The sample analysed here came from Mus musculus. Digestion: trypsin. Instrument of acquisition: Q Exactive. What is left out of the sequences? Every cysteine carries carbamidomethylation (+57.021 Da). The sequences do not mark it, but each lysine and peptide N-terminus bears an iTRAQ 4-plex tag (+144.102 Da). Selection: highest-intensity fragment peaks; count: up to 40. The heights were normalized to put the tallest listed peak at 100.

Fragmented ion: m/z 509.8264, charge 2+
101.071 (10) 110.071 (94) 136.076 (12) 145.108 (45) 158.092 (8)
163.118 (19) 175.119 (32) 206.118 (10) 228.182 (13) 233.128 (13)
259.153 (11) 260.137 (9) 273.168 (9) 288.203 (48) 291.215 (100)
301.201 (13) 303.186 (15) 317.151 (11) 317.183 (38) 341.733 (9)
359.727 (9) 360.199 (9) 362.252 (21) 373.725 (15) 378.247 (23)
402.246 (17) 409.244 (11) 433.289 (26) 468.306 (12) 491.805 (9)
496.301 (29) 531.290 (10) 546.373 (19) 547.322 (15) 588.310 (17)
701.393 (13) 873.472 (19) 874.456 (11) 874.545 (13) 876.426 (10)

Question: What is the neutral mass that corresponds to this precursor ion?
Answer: Neutral mass = 2 × (m/z − 1.00728) = 1017.638 Da.

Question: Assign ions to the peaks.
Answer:
145.108: cleaved tag
259.153: b1
291.215: y1
360.199: b2
362.252: y2
433.289: y3
546.373: y4

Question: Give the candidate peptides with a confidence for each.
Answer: NTIIAAK
Confidence in the match: probable, 95%

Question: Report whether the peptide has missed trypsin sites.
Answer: Zero missed sites.

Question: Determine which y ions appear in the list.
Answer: y1, y2, y3 and y4.

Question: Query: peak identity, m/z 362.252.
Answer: That peak, m/z 362.252, is y2: the last 2 residues (AK), charge 1+.